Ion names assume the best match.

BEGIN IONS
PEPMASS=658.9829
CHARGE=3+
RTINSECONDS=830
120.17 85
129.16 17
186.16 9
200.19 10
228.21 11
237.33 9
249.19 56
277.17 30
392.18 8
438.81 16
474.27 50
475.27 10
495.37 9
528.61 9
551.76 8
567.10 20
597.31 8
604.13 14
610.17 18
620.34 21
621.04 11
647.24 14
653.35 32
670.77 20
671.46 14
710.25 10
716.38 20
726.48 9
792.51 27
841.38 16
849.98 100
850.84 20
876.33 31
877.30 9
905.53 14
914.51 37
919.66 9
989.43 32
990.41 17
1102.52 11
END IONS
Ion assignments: y4 = 474.27, y7 = 716.38, y8 = 876.33, y8 2+ = 438.81, y9 = 989.43, y9 2+ = 495.37, y10 = 1102.52, y10 2+ = 551.76, y11 2+ = 620.34, y12 2+ = 670.77, y14 2+ = 792.51, y15 2+ = 849.98, y15 3+ = 567.10, y16 2+ = 914.51, y16 3+ = 610.17, b2 = 277.17, b3 = 392.18, y13-H2O 2+ = 726.48, y16-H2O 2+ = 905.53, a2 = 249.19, p-H2O 3+ = 653.35, imm(F) = 120.17, y4 13C = 475.27, y8 13C = 877.30, y9 13C = 990.41
Candidates, best first:
#1 FEDNETHIIC[+57.0215]GGKPTTR (confident)
Intensity explained: 79% | Bonds covered: 10 of 16 | Protein: Integrator complex subunit 9 (IntS9, Q95TS5) | Residues: 624-640 | Precursor neutral mass: 1973.927 Da | Order taken from the database: N4-E5, G11-K13, P14-R17

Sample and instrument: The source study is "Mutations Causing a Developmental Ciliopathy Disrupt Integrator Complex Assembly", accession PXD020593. Organisms in this study: Drosophila melanogaster and Homo sapiens. The proteins were cleaved with trypsin. MS/MS acquired on Orbitrap Fusion. Fragment masses are of low resolution, good to about 0.5 m/z.